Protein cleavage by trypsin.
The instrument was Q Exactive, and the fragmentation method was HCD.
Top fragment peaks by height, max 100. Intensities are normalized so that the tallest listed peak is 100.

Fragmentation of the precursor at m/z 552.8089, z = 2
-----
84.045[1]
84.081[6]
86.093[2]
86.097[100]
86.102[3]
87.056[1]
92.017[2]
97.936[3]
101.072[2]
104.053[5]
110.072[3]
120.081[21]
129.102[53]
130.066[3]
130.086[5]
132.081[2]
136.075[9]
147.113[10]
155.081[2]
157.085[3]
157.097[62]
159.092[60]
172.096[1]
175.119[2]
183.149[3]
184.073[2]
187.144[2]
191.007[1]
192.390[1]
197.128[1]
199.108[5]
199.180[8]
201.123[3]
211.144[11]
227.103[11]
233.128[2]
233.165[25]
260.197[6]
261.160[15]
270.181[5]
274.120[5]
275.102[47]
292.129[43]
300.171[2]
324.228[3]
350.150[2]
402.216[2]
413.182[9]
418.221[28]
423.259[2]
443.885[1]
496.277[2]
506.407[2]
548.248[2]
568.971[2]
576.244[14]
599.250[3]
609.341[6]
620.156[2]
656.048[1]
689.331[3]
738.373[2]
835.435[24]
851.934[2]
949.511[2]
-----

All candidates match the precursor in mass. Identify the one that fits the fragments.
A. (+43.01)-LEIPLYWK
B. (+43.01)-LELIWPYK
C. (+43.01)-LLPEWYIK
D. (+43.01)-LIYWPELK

Result: C, (+43.01)-LLPEWYIK.

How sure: very likely
Explained peaks: immonium E-H2O = 84.045; immonium K-NH3 = 84.081; immonium L/I = 86.097; a1 = 129.102; y1-NH3 = 130.086; immonium Y = 136.075; y1 = 147.113; b1 = 157.097; immonium W = 159.092; internal LP-CO = 183.149; internal PE-CO = 199.108; internal LP = 211.144; internal PE = 227.103; y2 = 260.197; b2 = 270.181; internal WY = 350.150; internal PEW = 413.182; y6++ = 418.221; y3 = 423.259; b4 = 496.277; internal PEWY = 576.244; y4 = 609.341; internal PEWYI = 689.331; y6 = 835.435